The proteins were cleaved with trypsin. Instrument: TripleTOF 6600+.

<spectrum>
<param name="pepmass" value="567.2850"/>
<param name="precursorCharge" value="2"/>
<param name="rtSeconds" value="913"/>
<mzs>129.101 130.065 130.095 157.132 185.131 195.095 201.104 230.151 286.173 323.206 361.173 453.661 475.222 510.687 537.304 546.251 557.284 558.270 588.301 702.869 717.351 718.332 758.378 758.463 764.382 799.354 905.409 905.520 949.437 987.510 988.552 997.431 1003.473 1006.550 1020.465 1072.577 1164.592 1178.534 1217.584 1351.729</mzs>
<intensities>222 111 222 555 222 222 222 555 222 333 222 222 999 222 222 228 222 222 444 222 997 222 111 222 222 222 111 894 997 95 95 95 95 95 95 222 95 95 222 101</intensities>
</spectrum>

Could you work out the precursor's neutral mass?
1132.555 Da, the result of (m/z minus 1.00728) times 2.

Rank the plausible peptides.
AITMEINEGR (prob. 0.99)

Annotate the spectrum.
- 157.13: a2
- 185.13: b2
- 286.17: b3
- 361.17: y3
- 475.22: y4
- 546.25: b5
- 558.27: prec-18^2+
- 588.30: y5
- 717.35: y6
- 949.44: y8

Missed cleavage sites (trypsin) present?
The peptide contains none.

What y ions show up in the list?
y3, y4, y5, y6 and y8.

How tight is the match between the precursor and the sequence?
The theoretical m/z is 567.2846, which gives an error of +0.7 ppm.

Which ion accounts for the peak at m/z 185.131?
Peak at m/z 185.131, assigned b2: the first 2 residues (AI), charge 1+.